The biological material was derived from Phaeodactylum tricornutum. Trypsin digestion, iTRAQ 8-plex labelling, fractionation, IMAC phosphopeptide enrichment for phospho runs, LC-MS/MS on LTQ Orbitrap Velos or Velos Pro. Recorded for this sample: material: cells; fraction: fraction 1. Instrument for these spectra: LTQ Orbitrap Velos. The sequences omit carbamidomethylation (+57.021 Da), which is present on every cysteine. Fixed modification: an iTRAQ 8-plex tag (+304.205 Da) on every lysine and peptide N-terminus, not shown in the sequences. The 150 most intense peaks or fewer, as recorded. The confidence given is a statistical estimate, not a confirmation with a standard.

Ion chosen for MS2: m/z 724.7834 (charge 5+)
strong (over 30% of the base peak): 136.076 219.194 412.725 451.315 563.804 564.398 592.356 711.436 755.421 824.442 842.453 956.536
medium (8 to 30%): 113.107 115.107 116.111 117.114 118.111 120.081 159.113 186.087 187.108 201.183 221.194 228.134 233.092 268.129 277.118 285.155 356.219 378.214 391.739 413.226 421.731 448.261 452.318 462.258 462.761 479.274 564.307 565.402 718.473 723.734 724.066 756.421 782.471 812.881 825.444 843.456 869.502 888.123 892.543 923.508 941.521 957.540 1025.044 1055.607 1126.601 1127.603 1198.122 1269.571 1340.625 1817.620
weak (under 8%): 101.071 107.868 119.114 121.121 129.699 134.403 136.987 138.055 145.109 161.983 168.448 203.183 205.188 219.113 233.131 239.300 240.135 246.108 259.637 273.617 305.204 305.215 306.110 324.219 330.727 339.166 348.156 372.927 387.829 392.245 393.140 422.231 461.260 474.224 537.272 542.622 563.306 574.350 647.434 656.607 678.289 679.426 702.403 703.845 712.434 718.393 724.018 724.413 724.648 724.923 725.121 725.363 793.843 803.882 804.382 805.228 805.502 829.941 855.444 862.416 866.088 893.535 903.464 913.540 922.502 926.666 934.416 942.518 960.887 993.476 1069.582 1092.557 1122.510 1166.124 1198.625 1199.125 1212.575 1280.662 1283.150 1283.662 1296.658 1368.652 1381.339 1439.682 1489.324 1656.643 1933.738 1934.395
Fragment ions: y(1) +K 451.315 | y(2) +I 564.398 | y(3) +M(+15.99) 711.436 | y(3)^2+ 356.219 | y(4) +A 782.471 | y(4)^2+ 391.739 | y(5) +S 869.502 | y(6) +S 956.536 | y(7) +V 1055.607 | y(17)^2+ 1198.122 | b(2) +SS 479.274 | b(3) +L 592.356 | b(4) +Y 755.421 | b(5) +S 842.453 | b(6) +V 941.521 | b(7) +Q 1069.582 | b(8) +G 1126.601 | b(19)^2+ 1283.150 | y(3)-64 647.434 | y(3)-64^2+ 324.219 | y(4)-64 718.473 | y(5)-64 805.502 | y(6)-64 892.543 | y(10)-18 1280.662 | y(17)-64^2+ 1166.124 | b(2)-18 461.260 | b(3)-18 574.350 | b(5)-18 824.442 | b(6)-18 923.508 | int SV-28 159.113 | int QG 186.087 | int SV 187.108 | int AF 219.113 | int VQ 228.134 | int SSA 246.108 | int FE 277.118 | int VQG 285.155 | int SAM(+15.99) 306.110 | int AFE 348.156 | int SSAM(+15.99) 393.140 | imm Q 101.071 | imm Y 136.076 | intact tag 305.215 | reporter ion 113.107 | reporter ion 115.107 | reporter ion 116.111 | reporter ion 117.114 | reporter ion 118.111 | reporter ion 119.114 | reporter ion 121.121 | y(4)^2+ isotope 392.245 | y(1) isotope 452.318 | y(2) isotope 565.402 | y(3) isotope 712.434 | b(4) isotope 756.421 | b(5)-18 isotope 825.444 | b(5) isotope 843.456 | y(6)-64 isotope 893.535 | b(6) isotope 942.518 | y(6) isotope 957.540 | b(8) isotope 1127.603 | y(17)^2+ isotope 1198.625 | y(17)^2+ 2nd isotope 1199.125 | b(19)^2+ isotope 1283.662
Suggested sequence: SSLYSVQGVAFESKDDDGAVSSAM(+15.99)IK - very likely
Mods: oxidation on M24 | Molecular formula: C136[13C]21H255N38[15N]3O53S | Theoretical neutral mass: 3618.8855 Da | Backbone bonds with an ion: 15 of 25